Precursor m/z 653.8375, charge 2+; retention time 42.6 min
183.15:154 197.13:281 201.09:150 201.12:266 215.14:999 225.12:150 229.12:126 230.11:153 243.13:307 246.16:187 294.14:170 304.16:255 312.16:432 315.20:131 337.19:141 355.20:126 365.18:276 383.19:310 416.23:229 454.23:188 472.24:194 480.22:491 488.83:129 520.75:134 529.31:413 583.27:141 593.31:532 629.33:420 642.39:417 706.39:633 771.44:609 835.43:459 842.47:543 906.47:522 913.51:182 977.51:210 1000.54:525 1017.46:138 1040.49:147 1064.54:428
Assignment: ELSAAELLSM[Oxidation]AR
Conf.: 0.99
Share of listed intensity explained: 79%
Cleavages seen: 8 of 11
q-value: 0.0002
Protein: Membrane protein, putative (CT0740, Q8KEE9)
Species: Chlorobaculum tepidum
Stretches of unproven order: E1-L2, S9-M10, A11-R12
Assignments:
int AE: 201.09
int LS: 201.12
a2+: 215.14
b2-H2O+: 225.12
int SAA: 230.11
b2+: 243.13
y2+: 246.16
b3-H2O+: 312.16
b4-H2O+: 383.19
y4-CH4SO+: 416.23
b5-H2O+: 454.23
b5+: 472.24
y4+: 480.22
y5-CH4SO+: 529.31
b6-H2O+: 583.27
y5+: 593.31
y6-CH4SO+: 642.39
y6+: 706.39
y7-CH4SO+: 771.44
y7+: 835.43
y8-CH4SO+: 842.47
y8+: 906.47
y9-CH4SO+: 913.51
y9+: 977.51
y10-CH4SO+: 1000.54
y10+: 1064.54

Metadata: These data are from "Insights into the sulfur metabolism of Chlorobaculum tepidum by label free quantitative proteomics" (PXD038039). Material from Chlorobaculum tepidum TLS was analysed. Conditions of this sample: material: extracellular sulfur globules; time: 20 hours post incubation. Proteolytic enzyme: trypsin. Fragmentation = HCD.